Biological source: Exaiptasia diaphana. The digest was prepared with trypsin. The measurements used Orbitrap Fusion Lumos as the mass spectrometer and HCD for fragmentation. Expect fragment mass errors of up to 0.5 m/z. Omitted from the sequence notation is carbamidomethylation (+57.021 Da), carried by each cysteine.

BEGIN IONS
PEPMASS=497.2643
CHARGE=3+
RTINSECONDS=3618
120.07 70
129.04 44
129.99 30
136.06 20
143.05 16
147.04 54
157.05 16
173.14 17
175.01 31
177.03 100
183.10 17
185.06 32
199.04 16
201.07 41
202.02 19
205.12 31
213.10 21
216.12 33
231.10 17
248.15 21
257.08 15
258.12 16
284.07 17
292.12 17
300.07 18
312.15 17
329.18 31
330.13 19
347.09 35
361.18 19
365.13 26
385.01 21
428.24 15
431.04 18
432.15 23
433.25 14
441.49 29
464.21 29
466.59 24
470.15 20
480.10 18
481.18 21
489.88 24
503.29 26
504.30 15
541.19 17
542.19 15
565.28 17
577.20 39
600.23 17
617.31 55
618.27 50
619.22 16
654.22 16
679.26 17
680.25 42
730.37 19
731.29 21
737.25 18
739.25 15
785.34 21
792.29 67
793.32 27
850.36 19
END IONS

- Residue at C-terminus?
  Residue: lysine (K).

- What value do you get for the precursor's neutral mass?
  Neutral mass: 1488.771 Da; formula: (m/z − 1.00728) × 3.

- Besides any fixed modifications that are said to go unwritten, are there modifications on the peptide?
  No reportable modification.

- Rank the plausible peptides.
  LSETEEALNAALTK - confident

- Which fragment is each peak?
  129.04 is y(1)-H2O, 147.04 is y(1), 173.14 is a(2), 183.10 is b(2)-H2O, 201.07 is b(2), 231.10 is y(2)-NH3, 248.15 is y(2), 312.15 is b(3)-H2O, 361.18 is y(3), 432.15 is y(4), 503.29 is y(5), 565.28 is b(11) 2+, 617.31 is y(6), 730.37 is y(7)